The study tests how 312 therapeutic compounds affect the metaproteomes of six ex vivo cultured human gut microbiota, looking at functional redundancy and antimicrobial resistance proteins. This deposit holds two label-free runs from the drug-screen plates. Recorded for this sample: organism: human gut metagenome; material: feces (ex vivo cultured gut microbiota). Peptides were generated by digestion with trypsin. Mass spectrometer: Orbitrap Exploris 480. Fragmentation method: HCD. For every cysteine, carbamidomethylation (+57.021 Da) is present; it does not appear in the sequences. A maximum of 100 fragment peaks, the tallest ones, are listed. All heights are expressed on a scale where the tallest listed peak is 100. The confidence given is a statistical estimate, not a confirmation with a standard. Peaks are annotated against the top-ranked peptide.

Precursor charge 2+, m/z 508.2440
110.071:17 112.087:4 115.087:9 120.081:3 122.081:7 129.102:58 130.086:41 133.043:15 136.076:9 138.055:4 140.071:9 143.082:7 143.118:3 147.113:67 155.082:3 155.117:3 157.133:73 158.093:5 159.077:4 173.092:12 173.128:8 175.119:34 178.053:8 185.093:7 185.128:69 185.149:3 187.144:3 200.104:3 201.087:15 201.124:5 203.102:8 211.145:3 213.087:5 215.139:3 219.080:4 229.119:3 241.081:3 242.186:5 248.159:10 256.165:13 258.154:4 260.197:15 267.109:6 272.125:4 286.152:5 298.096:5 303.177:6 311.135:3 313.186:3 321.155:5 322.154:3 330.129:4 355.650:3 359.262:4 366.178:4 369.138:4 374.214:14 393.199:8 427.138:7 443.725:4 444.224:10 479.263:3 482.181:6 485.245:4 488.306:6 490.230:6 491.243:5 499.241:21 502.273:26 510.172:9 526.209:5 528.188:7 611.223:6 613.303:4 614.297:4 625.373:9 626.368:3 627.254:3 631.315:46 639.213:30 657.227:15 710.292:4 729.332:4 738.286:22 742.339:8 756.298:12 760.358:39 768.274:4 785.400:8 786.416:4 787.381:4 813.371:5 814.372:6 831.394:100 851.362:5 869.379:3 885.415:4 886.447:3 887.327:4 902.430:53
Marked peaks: 147.11 is y1+ | 260.20 is y2+ | 359.26 is y3+ | 488.31 is y4+ | 625.37 is y5+ | 313.19 is y5++ | 785.40 is y6+ | 393.20 is y6++ | 886.45 is y7+ | 443.73 is y7++ | 528.19 is b4+ | 657.23 is b5+ | 756.30 is b6+ | 869.38 is b7+ | 129.10 is y1-H2O+ | 130.09 is y1-NH3+ | 242.19 is y2-H2O+ | 213.09 is b2-H2O+ | 510.17 is b4-H2O+ | 639.21 is b5-H2O+ | 738.29 is b6-H2O+ | 851.36 is b7-H2O+ | 203.10 is a2+ | 499.24 is p-H2O++ | 366.18 is int. HEV | 427.14 is int. CHE | 479.26 is int. HEVL | 526.21 is int. CHEV | 110.07 is immonium H | 133.04 is immonium C(cam)
Best candidate: ETCHEVLK
ID confidence: highly likely, 90%
Modified residues: only the fixed ones
Chemical formula: C42H70N12O15S
Calculated mass: 1014.4804 Da
Matched intensity: 35%
Cleavages seen: 7 of 7
Stretches of unproven order: none